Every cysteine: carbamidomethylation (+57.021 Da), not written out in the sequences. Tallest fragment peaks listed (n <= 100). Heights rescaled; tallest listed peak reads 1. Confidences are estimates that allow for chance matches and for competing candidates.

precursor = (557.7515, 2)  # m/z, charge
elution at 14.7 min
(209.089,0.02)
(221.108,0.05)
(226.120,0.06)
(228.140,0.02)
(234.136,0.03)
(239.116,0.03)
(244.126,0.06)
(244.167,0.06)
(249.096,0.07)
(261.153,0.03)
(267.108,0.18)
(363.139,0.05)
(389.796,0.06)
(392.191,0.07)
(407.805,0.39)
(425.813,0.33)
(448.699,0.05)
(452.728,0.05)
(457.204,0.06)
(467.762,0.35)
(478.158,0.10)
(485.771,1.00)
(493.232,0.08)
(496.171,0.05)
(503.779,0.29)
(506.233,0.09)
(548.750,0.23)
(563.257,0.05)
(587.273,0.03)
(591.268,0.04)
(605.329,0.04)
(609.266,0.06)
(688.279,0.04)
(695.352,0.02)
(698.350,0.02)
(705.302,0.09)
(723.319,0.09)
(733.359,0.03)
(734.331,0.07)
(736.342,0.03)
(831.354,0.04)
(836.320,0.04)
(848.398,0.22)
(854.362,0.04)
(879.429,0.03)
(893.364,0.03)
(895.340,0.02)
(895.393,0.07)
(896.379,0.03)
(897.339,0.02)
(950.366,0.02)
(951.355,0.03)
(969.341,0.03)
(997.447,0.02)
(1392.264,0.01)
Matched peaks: 261.153 = y2+, 392.191 = y3+, 506.233 = y4+, 848.398 = y7+, 493.232 = y8++, 267.108 = b2+, 496.171 = b4+, 609.266 = b5+, 723.319 = b6+, 854.362 = b7+, 244.126 = y2-NH3+, 831.354 = y7-NH3+, 249.096 = b2-H2O+, 363.139 = b3-H2O+, 705.302 = b6-H2O+, 836.320 = b7-H2O+, 950.366 = b8-H2O+, 951.355 = b8-NH3+, 239.116 = a2+, 548.750 = parent-H2O++, 457.204 = internal NDIN
Rank 1: EHNDINMNK (0.99)
Mods: none
Chemical formula: C44H71N15O17S
Calculated mass: 1113.4873 Da
Precursor mass error: +1.0 ppm
Cleavages seen: 6 of 8
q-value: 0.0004
Neutral mass: 1113.488 Da

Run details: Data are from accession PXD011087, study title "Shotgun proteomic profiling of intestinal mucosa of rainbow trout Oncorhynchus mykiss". Organism: Oncorhynchus mykiss. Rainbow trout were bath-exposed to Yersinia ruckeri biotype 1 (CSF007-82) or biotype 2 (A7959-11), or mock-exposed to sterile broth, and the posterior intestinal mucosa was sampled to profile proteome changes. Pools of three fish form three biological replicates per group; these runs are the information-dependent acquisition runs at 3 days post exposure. Proteins were subjected to digestion with trypsin. Instrument used: TripleTOF 5600.